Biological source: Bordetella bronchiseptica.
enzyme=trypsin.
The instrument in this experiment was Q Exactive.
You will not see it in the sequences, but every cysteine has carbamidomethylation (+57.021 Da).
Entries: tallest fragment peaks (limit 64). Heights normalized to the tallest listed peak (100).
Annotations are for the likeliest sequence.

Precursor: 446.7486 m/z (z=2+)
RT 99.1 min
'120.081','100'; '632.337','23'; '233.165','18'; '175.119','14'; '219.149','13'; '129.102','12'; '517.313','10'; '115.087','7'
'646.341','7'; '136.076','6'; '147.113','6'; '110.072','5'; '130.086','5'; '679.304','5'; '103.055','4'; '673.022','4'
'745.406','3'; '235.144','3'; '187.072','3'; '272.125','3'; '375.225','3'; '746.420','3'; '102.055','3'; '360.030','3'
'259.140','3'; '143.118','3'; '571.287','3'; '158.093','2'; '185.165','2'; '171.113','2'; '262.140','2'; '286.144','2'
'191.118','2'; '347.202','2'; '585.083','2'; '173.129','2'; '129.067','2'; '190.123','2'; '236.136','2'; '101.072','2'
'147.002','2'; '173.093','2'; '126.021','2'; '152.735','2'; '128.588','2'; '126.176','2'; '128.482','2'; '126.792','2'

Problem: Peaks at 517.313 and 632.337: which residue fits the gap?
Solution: The interval measures 115.024 and matches aspartate (D), residue mass 115.027.

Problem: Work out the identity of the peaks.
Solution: [(175.12, "y1"), (347.20, "y3"), (517.31, "y5"), (632.34, "y6"), (745.41, "y7"), (158.09, "y1-NH3"), (259.14, "y2-NH3"), (233.17, "a2"), (143.12, "internal-AV-CO"), (171.11, "internal-AV"), (173.09, "internal-AT"), (187.07, "internal-DA"), (120.08, "imm F")]

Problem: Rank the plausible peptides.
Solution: FLDAVATR, 0.99

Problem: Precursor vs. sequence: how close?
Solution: From the calculated m/z, 446.7480, an error of +1.4 ppm follows.